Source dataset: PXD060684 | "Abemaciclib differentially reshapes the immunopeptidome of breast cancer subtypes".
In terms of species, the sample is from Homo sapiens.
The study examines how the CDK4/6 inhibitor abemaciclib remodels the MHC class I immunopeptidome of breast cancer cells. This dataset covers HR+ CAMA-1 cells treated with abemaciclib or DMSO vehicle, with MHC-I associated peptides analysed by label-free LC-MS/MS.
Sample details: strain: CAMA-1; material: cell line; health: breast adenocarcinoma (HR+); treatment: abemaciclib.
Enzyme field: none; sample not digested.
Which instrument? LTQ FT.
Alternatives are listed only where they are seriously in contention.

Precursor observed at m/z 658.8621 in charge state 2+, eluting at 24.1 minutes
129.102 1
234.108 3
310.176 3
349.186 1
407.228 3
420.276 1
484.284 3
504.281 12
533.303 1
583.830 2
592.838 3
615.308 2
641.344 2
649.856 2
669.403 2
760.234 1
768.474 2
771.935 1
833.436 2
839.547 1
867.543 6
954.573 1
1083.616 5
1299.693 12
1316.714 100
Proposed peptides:
- RIVDGKVVSETN, probability 0.99
Chemical formula: C55H97N17O20; Theoretical neutral mass: 1315.7096 Da; Precursor error: +0.1 ppm; Bond coverage: 7 of 11; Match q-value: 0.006; Source protein: Keratin, type I cytoskeletal 18 (KRT18, P05783); Position in protein: 412-423; Species: Homo sapiens; Measured neutral mass: 1315.710 Da; Residues whose order the peaks leave open: R1-D4, G5-K6
Peaks accounted for:
y2	234.108
b4	484.284
b10-H2O 2+	533.303
b11-H2O 2+	583.830
b11 2+	592.838
p-H2O 2+	649.856
b6	669.403
b7	768.474
y8	833.436
a8	839.547
b8	867.543
b9	954.573
b10	1083.616
p	1316.714